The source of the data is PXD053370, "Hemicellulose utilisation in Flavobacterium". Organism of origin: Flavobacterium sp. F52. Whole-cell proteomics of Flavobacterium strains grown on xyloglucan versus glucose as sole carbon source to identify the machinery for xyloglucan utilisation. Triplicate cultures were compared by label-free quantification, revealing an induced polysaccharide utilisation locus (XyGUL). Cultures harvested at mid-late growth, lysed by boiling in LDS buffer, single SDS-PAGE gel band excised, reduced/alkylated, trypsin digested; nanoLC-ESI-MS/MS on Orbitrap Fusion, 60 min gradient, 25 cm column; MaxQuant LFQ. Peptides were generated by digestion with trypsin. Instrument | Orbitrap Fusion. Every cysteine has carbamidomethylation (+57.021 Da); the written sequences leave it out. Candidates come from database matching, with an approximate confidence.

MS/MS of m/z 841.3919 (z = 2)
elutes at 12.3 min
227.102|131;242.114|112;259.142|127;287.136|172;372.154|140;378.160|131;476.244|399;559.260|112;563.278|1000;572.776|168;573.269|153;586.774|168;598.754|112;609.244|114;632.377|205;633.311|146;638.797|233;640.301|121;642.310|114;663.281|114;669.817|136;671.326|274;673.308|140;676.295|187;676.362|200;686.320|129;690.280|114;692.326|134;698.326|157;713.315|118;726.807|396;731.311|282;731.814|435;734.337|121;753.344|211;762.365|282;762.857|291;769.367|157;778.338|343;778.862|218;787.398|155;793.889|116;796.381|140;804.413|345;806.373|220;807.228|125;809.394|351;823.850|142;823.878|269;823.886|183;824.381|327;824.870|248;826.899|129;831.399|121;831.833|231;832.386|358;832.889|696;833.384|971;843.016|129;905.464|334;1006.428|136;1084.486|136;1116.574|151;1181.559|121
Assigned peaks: a4 259.142, b4 287.136, y4 476.244, y5 563.278, y13 2+ 669.817, y6 676.362, y14 2+ 698.326, b10-CH4SO 713.315, y16-H2O 2+ 753.344, y16 2+ 762.365, y7-NH3 787.398, y7 804.413, precursor-CH4SO 2+ 809.394, precursor-H2O 2+ 832.386, precursor-NH3 2+ 832.889, precursor-NH3 2+ isotope 833.384, y8 905.464, b12 1006.428
Matches:
#1 ASGAGGTGM[Oxidation]ATQISSQNK, fairly confident
Calculated monoisotopic mass: 1680.7737 Da
Mass error: -2.7 ppm
Intensity explained: 43%
Bonds covered: 8 of 17
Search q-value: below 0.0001
Measured neutral mass: 1680.769 Da